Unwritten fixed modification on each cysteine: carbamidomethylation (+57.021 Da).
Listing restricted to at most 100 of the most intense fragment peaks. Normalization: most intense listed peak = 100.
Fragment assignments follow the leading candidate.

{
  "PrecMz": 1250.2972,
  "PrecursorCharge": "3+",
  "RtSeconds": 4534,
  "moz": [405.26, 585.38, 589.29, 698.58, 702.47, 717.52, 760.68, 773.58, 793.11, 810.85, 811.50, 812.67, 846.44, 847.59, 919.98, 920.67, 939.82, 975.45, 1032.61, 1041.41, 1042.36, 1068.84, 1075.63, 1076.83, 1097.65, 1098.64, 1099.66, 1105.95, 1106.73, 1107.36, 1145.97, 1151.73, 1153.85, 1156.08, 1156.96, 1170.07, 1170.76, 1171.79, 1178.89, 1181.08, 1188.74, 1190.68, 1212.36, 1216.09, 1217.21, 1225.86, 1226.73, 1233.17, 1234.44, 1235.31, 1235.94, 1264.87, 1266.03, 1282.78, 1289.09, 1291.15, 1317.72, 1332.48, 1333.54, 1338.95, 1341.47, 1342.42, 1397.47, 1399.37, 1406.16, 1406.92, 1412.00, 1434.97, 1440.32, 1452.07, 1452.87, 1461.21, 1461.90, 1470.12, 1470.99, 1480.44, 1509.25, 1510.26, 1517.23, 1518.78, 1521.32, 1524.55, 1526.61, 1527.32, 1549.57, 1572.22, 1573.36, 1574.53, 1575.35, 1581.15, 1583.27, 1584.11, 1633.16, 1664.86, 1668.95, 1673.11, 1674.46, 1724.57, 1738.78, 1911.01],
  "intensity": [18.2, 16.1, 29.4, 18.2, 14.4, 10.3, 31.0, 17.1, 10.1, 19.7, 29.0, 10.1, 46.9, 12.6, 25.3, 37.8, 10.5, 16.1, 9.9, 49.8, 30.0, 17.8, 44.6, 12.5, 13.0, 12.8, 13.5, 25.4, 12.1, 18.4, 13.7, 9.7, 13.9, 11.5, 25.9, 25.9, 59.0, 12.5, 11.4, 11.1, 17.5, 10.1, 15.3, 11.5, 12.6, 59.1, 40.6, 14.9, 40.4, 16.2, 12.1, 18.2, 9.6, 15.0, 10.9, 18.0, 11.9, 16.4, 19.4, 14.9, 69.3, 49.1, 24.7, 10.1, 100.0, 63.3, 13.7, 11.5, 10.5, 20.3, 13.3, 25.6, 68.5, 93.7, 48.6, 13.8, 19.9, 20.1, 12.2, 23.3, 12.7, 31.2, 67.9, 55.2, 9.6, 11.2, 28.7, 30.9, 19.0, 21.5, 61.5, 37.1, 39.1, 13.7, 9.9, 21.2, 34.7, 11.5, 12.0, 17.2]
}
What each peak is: 405.26 y3, 589.29 y5, 702.47 y6, 773.58 y7, 1075.63 y10, 1190.68 y11, 760.68 y15²⁺, 846.44 y17²⁺, 919.98 y18²⁺, 1041.41 y20²⁺, 1105.95 y21²⁺, 1170.07 y22²⁺, 1234.44 y23²⁺, 1341.47 y25²⁺, 1406.16 y26²⁺, 1470.12 y27²⁺, 1526.61 y28²⁺, 1583.27 y29²⁺, 585.38 b6, 698.58 b7, 811.50 b8, 1282.78 b12, 1668.95 b15, 1911.01 b17, 1524.55 b29²⁺, 1581.15 b30²⁺, 1673.11 b32²⁺, 1151.73 b11-H2O, 812.67 b8 13C, 1076.83 y10 13C
Suggested sequence: LAATEVLLQETLQEENQFATSGKGDGNMAIAITER, probability 99%
Modified residues: none | Elemental formula: C159H262N44O58S | Precursor error: +1.9 ppm | Matched intensity: 40% | Bond coverage: 18 of 34 | Taxon: Trypanosoma brucei | Observed mass: 3747.870 Da

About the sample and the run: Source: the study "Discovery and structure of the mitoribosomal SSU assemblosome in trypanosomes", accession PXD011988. The sample is from Trypanosoma brucei brucei TREU927. Conditions of this sample: strain: TREU927; material: affinity-purified mitoribosomal small subunit assembly intermediate. Proteolysis was carried out with trypsin. MS instrument: LTQ Orbitrap Elite. Fragment tolerance: 0.5 m/z.